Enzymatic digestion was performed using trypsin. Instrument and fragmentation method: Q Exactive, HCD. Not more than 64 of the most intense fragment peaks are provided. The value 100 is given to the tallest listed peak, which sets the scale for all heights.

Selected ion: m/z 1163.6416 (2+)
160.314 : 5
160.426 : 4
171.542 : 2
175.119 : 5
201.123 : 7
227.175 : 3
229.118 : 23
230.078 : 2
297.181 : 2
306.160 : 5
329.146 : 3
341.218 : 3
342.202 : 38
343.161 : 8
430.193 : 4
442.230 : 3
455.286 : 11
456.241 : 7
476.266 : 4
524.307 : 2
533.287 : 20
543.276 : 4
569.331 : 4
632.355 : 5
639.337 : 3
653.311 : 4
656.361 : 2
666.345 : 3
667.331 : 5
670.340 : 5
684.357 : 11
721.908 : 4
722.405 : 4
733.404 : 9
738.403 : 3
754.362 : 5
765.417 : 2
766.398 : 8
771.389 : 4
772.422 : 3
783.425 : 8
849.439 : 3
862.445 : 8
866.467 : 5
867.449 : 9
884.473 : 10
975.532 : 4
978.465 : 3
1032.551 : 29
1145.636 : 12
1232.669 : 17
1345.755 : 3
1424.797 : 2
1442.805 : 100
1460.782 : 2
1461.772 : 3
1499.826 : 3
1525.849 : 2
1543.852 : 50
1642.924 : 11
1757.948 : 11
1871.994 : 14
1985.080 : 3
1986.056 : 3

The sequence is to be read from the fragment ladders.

A neutral mass of 2325.269 Da follows from the precursor at m/z 1163.6416 with charge 2+.

The y ions, taken from the C-terminus, build up from water plus a proton (19.018):
y1 175.119: +156.101 = R
y2 306.160: +131.041 = M
y4 476.266: +170.106 = a gap consistent with A + V, or G + L/I
y5 533.287: +57.021 = G
y6 632.355: +99.068 = V
y7 733.404: +101.049 = T
y8 862.445: +129.041 = E
y9 975.532: +113.087 = L/I
y10 1032.551: +57.019 = G
y11 1145.636: +113.085 = L/I
y12 1232.669: +87.033 = S
y13 1345.755: +113.086 = L/I
y14 1442.805: +97.050 = P
y15 1543.852: +101.047 = T
y16 1642.924: +99.072 = V
y17 1757.948: +115.024 = D
y18 1871.994: +114.046 = N
y19 1985.080: +113.086 = L/I
Remainder from the last y ion to MH+: 341.20 = a stretch that the mass alone does not identify

With a proton (1.007) as the starting point, the b ladder from the N-terminus reads:
b2 229.118: +228.111 = a gap consistent with D + L/I, or E + V, or M + P
b3 342.202: +113.084 = L/I
b4 455.286: +113.084 = L/I
b5 569.331: +114.045 = N
b6 684.357: +115.026 = D
b7 783.425: +99.068 = V
b8 884.473: +101.048 = T

Combined: [gap 228.111]LLNDVTPLSLGLETVG[gap 170.106]MR. These steps give only the mass of each gap. I and L are not distinguished.

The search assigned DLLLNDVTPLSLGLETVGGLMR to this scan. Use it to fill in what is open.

Gap 228.111 -> DL (228.111)
Gap 170.106 -> GL (170.106)
Total: 2325.261 Da calculated, 2325.269 Da from the precursor.

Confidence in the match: almost certain
Peak labels: 1442.805 is y14; 1543.852 is y15; 342.202 is b3; 1032.551 is y10; 229.118 is b2; 533.287 is y5; 1232.669 is y12; 1871.994 is y18; 1145.636 is y11; 455.286 is b4; 1642.924 is y16; 684.357 is b6; 1757.948 is y17; 884.473 is b8; 733.404 is y7; 867.449 is b8-NH3; 343.161 is internal LND; 766.398 is b7-NH3; 862.445 is y8; 783.425 is b7; 201.123 is a2; 667.331 is b6-NH3; 632.355 is y6; 175.119 is y1; 866.467 is b8-H2O; 306.160 is y2; 476.266 is y4; 975.532 is y9; 569.331 is b5; 430.193 is internal NDVT; 722.405 is y14^2 M+1; 721.908 is y14^2; 227.175 is internal LL; 1345.755 is y13; 329.146 is internal NDV; 341.218 is internal LLN; 442.230 is internal LNDV; 1985.080 is y19; 666.345 is b6-H2O; 765.417 is b7-H2O; 656.361 is a6; 230.078 is internal ND; 1424.797 is y14-H2O; 1525.849 is y15-H2O